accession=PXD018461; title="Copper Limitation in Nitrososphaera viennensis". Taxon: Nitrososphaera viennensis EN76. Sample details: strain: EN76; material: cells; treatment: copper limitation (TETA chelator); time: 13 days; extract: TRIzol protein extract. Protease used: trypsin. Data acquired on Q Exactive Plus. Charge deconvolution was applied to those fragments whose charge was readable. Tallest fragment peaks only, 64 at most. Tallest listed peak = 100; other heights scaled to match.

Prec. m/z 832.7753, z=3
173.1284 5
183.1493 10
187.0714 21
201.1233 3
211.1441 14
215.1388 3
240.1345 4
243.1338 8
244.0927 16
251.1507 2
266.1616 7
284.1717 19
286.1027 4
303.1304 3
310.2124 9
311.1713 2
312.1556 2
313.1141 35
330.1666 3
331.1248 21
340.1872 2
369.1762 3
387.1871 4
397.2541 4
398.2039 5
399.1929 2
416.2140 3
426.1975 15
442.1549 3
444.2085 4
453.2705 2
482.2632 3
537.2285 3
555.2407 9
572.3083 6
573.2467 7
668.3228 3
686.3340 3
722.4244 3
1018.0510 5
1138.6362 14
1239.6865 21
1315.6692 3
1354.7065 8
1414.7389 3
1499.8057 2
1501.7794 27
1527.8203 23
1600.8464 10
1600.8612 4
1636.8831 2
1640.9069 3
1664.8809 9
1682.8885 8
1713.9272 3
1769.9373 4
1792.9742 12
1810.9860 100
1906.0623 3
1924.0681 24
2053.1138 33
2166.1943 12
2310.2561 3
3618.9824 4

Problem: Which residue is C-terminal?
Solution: K, that is, lysine.

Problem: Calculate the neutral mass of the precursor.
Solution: 2495.304 Da, from (m/z − 1.00728) × 3.

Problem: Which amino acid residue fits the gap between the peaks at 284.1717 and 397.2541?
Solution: A difference of 113.0824 is observed; it matches leucine or isoleucine (L/I), residue mass 113.0841.

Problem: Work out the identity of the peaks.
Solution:
ion	m/z
y2	284.17
y3	397.25
y6	722.42
y9	1138.64
y10	1239.69
y11	1354.71
y12	1501.78
y13	1600.85
y14	1713.93
y15	1810.99
y16	1924.07
y17	2053.11
y18	2166.19
y20	2310.26
b2	187.07
b3	244.09
b4	331.12
b5	444.21
b6	573.25
b7	686.33
y2-H2O	266.16
y15-H2O	1792.97
y16-H2O	1906.06
y17-H2O++	1018.05
b4-H2O	313.11
b5-H2O	426.20
b6-H2O	555.24
b7-H2O	668.32
a4	303.13
a5	416.21
int SI-CO	173.13
int LP-CO	183.15
int SI	201.12
int LP	211.14
int IE-CO	215.14
int IE	243.13
int IH	251.15
int PIV	310.21
int SIE-H2O	312.16
int SIE	330.17
int ELP	340.19
int GSIE	387.19
int IELP	453.27
int PIVFD	572.31

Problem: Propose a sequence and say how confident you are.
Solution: DAGSIELPIVFDTPYRPEVIHK, very strong, 99%